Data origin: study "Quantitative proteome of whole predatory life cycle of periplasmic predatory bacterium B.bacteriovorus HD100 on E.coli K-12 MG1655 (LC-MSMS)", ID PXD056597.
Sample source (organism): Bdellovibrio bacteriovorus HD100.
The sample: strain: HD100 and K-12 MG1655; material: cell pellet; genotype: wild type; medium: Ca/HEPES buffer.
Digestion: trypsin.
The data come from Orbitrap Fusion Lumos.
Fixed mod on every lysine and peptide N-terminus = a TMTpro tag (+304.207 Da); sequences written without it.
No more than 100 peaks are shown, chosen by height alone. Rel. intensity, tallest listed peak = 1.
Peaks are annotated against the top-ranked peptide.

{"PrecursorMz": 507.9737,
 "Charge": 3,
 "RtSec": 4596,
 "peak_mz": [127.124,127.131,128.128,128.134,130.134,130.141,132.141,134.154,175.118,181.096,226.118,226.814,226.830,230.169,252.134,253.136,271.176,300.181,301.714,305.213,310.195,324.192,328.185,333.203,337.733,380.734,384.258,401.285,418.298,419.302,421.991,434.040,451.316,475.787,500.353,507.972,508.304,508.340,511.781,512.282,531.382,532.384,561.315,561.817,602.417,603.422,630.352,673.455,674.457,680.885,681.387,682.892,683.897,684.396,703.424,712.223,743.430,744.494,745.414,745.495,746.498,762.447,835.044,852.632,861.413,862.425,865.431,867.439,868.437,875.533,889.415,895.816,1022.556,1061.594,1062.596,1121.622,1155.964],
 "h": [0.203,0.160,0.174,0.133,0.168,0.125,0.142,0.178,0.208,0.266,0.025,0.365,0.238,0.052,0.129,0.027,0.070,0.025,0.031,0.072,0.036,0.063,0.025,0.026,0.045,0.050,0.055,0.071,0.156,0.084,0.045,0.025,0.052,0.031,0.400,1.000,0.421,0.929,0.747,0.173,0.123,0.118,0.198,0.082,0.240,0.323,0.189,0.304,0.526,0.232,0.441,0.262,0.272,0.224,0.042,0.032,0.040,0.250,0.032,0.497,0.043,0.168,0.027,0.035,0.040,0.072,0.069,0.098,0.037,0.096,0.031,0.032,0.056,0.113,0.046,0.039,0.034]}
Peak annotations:
175.118 → y1 +R
401.285 → y3 +LI
500.353 → y4 +V
762.447 → y6 +FD
875.533 → y7 +L
1061.594 → y9 +GE
324.192 → b3 2+ +RGE
380.734 → b4 2+ +L
1022.556 → b6 +FD
511.781 → b6 2+
1121.622 → b7 +V
561.315 → b7 2+
271.176 → y2-NH3
384.258 → y3-NH3
745.414 → y6-NH3
630.352 → b3-NH3
743.430 → b4-NH3
507.972 → parent 3+
328.185 → int. DVL
305.213 → whole tag
127.124 → reporter
127.131 → reporter
128.128 → reporter
128.134 → reporter
130.134 → reporter
130.141 → reporter
132.141 → reporter
134.154 → reporter
508.304 → parent 3+ iso1
512.282 → b6 2+ iso1
561.817 → b7 2+ iso1
1062.596 → y9 iso1
Proposed peptide: RGELFDVLIR, confident, 99%
PTMs: only the fixed ones
Theoretical neutral mass: 1520.9000 Da
Precursor error: -0.4 ppm
Share of listed intensity explained: 45%
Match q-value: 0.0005
Protein match: histidine kinase (kdpD, Q6MLZ7)
Residues: 326-335
Precursor neutral mass: 1520.899 Da